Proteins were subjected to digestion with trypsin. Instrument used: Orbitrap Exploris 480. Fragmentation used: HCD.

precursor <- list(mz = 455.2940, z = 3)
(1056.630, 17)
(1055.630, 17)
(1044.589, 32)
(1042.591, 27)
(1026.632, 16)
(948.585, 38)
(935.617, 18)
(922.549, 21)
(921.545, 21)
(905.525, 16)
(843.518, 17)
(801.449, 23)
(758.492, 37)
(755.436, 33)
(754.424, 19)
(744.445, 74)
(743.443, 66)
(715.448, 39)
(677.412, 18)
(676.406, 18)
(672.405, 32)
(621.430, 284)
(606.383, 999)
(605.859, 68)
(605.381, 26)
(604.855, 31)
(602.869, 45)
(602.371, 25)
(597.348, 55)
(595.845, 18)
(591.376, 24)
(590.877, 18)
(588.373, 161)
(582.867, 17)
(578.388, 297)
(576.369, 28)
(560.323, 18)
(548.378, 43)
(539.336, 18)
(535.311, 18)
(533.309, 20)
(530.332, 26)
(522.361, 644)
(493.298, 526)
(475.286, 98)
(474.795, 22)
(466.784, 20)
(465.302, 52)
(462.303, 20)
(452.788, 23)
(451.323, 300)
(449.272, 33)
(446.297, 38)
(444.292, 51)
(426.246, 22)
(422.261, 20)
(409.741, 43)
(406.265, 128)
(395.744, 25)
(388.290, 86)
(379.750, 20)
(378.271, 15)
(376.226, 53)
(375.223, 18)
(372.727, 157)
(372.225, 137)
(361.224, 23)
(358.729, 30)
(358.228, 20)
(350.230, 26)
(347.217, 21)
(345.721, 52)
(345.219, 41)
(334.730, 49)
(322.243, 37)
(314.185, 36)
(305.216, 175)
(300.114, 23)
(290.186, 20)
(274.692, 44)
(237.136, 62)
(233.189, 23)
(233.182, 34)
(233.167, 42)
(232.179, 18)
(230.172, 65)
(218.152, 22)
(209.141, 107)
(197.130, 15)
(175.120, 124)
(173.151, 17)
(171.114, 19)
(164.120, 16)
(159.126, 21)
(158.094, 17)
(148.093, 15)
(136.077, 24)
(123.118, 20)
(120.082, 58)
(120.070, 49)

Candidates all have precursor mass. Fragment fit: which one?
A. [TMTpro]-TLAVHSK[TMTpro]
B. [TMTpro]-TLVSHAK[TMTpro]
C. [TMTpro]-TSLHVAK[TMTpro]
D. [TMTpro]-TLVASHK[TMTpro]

C, i.e. [TMTpro]-TSLHVAK[TMTpro].

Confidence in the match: 98%
Fragment assignments: 171.114 internal-VA, 209.141 internal-HV-CO, 237.136 internal-HV, 305.216 tag ion, 372.225 b(4)++, 378.271 a(1), 379.750 y(4)++, 406.265 b(1), 451.323 y(1), 465.302 a(2), 475.286 b(2)-H2O, 493.298 b(2), 522.361 y(2), 578.388 a(3), 588.373 b(3)-H2O, 606.383 b(3), 621.430 y(3), 715.448 a(4), 743.443 b(4), 758.492 y(4)